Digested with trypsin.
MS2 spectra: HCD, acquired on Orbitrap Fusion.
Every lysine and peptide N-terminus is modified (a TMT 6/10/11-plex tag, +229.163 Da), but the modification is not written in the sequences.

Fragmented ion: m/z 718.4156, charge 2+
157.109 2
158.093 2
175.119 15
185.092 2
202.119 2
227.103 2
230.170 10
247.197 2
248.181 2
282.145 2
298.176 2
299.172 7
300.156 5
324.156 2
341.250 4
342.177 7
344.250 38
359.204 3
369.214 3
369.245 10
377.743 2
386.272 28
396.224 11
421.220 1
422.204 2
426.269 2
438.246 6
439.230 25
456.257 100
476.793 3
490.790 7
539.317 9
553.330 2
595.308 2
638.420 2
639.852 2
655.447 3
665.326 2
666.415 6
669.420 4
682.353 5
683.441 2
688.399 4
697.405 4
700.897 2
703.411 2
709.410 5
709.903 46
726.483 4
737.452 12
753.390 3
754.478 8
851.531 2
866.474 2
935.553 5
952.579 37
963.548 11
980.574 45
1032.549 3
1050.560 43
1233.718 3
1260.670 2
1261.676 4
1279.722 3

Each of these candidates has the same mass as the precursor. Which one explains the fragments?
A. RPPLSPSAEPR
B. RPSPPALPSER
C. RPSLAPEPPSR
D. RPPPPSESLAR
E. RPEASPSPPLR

Answer: C (RPSLAPEPPSR). Number of matched b and y ions: 3 for A, 4 for B, 16 for C, 3 for D and 3 for E.

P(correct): 0.99
Peak labels: 157.109 = y1-H2O, 158.093 = y1-NH3, 175.119 = y1, 185.092 = internal-PS, 227.103 = internal-PE, 230.170 = whole tag, 282.145 = internal-PPS, 298.176 = internal-PSL, 324.156 = internal-PEP, 342.177 = y3-NH3, 359.204 = y3, 369.214 = internal-PSLA, 377.743 = b5^2+, 386.272 = b1, 426.269 = b6^2+, 438.246 = y4-H2O, 439.230 = y4-NH3, 456.257 = y4, 490.790 = b7^2+, 539.317 = b8^2+, 553.330 = b3-NH3, 595.308 = internal-PSLAPE, 655.447 = a4, 665.326 = y6-NH3, 666.415 = b4-NH3, 682.353 = y6, 683.441 = b4, 709.410 = parent-H2O^2+, 709.903 = parent-NH3^2+, 726.483 = a5, 737.452 = b5-NH3, 753.390 = y7, 754.478 = b5, 851.531 = b6, 866.474 = y8, 952.579 = a7, 963.548 = b7-NH3, 980.574 = b7, 1032.549 = y10-H2O, 1050.560 = y10